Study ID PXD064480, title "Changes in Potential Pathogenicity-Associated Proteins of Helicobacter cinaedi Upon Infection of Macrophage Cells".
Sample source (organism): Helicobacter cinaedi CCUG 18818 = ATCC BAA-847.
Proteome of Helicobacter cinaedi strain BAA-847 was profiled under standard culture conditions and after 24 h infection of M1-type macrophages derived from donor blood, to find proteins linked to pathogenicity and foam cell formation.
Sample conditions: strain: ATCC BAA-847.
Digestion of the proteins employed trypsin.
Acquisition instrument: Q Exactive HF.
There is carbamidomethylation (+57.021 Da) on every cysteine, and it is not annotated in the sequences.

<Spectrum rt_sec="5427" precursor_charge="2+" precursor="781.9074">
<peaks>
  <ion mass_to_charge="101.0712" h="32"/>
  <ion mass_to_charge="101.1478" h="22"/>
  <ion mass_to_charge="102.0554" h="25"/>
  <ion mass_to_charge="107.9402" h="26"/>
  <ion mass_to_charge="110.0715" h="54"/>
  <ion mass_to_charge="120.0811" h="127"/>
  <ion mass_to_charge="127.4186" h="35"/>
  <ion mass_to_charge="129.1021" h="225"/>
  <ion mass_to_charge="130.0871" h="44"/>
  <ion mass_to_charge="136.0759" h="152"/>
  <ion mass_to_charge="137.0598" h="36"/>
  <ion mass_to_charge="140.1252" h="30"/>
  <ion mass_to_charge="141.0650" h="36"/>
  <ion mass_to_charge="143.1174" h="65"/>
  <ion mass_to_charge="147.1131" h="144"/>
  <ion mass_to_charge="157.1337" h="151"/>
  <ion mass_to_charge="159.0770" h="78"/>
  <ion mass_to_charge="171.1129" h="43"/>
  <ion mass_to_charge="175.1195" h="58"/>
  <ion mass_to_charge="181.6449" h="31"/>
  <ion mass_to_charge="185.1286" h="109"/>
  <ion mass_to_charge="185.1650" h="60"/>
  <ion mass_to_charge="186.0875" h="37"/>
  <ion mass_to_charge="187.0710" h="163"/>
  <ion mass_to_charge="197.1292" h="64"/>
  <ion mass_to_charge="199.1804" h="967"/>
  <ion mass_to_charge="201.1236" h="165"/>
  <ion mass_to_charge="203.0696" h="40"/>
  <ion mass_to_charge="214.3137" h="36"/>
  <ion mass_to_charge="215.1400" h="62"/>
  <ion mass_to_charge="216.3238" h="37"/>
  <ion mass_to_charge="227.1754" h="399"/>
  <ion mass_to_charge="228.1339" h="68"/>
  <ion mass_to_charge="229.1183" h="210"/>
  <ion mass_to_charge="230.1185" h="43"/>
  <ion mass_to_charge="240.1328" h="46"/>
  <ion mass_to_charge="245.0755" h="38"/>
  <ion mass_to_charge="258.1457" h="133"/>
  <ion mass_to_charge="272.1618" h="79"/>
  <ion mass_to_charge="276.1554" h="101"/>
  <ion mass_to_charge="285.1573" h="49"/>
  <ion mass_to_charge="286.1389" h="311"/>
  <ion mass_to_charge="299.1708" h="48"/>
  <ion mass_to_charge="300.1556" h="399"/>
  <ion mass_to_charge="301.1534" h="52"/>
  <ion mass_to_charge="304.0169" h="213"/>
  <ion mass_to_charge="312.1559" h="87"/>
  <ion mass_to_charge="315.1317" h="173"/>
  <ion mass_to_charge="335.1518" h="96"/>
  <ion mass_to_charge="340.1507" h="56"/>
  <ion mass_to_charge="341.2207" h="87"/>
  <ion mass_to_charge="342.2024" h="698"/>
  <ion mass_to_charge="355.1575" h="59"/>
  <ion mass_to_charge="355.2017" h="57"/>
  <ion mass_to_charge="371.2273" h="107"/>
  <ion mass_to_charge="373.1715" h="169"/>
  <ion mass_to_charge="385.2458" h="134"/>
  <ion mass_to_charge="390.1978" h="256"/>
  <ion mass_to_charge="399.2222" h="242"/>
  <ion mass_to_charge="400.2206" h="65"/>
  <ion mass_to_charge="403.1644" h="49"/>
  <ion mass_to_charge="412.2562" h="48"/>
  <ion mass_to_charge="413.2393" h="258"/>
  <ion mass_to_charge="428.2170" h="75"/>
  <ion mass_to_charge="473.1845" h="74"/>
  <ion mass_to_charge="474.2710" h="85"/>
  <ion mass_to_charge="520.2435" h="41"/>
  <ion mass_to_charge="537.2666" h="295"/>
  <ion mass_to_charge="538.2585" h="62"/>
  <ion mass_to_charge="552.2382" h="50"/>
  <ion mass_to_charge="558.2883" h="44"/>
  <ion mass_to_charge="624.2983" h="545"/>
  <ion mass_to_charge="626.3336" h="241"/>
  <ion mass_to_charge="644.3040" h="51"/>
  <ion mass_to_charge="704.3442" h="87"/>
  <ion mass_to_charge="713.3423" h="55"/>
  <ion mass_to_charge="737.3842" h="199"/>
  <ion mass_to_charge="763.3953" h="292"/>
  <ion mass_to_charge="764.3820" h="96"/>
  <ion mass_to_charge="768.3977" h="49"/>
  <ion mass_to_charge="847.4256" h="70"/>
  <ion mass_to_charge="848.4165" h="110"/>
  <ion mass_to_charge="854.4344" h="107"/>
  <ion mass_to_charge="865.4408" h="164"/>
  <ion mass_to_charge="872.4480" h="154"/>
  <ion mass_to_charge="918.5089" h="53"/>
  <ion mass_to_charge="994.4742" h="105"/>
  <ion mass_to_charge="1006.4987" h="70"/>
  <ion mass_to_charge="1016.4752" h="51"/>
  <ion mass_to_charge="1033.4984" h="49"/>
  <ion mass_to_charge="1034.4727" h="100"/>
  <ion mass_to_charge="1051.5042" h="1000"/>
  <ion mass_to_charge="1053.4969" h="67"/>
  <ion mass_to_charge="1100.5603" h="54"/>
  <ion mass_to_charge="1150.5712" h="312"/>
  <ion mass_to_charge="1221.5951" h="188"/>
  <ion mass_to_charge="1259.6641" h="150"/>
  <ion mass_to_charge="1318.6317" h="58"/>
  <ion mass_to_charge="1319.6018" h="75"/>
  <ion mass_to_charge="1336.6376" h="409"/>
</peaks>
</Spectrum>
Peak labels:
m/z 147.1131: y1 +K
m/z 276.1554: y2 +E
m/z 390.1978: y3 +N
m/z 537.2666: y4 +F
m/z 624.2983: y5 +S
m/z 737.3842: y6 +L
m/z 865.4408: y7 +Q
m/z 994.4742: y8 +E
m/z 1051.5042: y9 +G
m/z 1150.5712: y10 +V
m/z 1336.6376: y12 +N(+0.98)A
m/z 227.1754: b2 +II
m/z 342.2024: b3 +N(+0.98)
m/z 413.2393: b4 +A
m/z 129.1021: y1-H2O
m/z 130.0871: y1-NH3
m/z 258.1457: y2-H2O
m/z 373.1715: y3-NH3
m/z 520.2435: y4-NH3
m/z 847.4256: y7-H2O
m/z 848.4165: y7-NH3
m/z 1033.4984: y9-H2O
m/z 1034.4727: y9-NH3
m/z 1318.6317: y12-H2O
m/z 1319.6018: y12-NH3
m/z 199.1804: a2
m/z 385.2458: a4
m/z 143.1174: int. AV-CO
m/z 159.0770: int. N(+0.98)A-CO
m/z 171.1129: int. AV
m/z 187.0710: int. N(+0.98)A
m/z 201.1236: int. LS
m/z 228.1339: int. AVG
m/z 229.1183: int. IN(+0.98)
m/z 286.1389: int. N(+0.98)AV
m/z 300.1556: int. IN(+0.98)A
m/z 315.1317: int. GEQ
m/z 399.2222: int. IN(+0.98)AV
m/z 428.2170: int. GEQL
m/z 101.0712: Q immonium
m/z 102.0554: E immonium
m/z 120.0811: F immonium
Top candidate: IIN(+0.98)AVGEQLSFNEK
Est. probability: 99%
Mods: deamidation on N3
Theoretical neutral mass: 1561.7988 Da
Share of listed intensity explained: 68%
Bond coverage: 12 of 13
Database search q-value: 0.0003
Measured neutral mass: 1561.800 Da